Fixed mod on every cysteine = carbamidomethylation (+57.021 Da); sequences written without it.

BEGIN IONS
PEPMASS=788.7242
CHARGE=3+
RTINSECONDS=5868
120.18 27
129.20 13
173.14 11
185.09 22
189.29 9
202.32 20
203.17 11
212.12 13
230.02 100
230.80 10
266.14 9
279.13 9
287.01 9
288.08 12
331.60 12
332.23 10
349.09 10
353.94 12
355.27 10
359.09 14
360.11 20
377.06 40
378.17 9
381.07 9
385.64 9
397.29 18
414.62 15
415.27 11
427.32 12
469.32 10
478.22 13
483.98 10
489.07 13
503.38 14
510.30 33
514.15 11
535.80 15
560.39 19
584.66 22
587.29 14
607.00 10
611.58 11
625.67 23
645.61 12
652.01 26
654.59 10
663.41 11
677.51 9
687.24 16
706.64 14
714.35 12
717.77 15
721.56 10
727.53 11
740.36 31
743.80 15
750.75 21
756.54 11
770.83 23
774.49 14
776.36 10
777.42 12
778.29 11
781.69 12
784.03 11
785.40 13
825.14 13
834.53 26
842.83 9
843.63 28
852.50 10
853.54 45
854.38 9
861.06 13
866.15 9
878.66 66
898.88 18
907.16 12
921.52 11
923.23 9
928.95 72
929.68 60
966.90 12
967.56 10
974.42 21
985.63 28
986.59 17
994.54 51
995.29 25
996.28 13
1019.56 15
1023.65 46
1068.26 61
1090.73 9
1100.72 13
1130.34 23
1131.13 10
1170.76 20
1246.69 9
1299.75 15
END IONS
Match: DNFMTADAAKEFGLIDDILHK
How sure: near certain, 99%
Modifications: none; Chemical formula: C105H162N26O34S; Theoretical neutral mass: 2363.1467 Da; Precursor error: +1.7 ppm; Matched intensity: 41%; Cleavages seen: 14 of 20; From protein: ATP-dependent Clp protease proteolytic subunit (clpP, A9W5F5); Protein positions: 181-201; Taxon: Methylorubrum extorquens
Peak identities: 120.18 is F immonium, 212.12 is b2-H2O, 230.02 is b2, 266.14 is y2-H2O, 349.09 is a3, 359.09 is b3-H2O, 360.11 is b3-NH3, 377.06 is b3, 378.17 is b3 13C, 397.29 is y3, 510.30 is y4, 714.35 is y12^2, 740.36 is y6, 756.54 is b14^2, 785.40 is y14^2, 842.83 is y15^2, 853.54 is y7, 854.38 is y7 13C, 878.66 is y16^2, 928.95 is y17^2, 994.54 is y18^2, 1023.65 is y9, 1068.26 is y19^2, 1170.76 is y10, 1299.75 is y11

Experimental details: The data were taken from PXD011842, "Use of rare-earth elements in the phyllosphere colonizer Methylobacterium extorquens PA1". The sample analysed here came from Methylorubrum extorquens PA1. The proteins underwent trypsin digestion. Fragmentation: HCD; instrument: Orbitrap Fusion. Fragment m/z values are accurate only to about 0.5.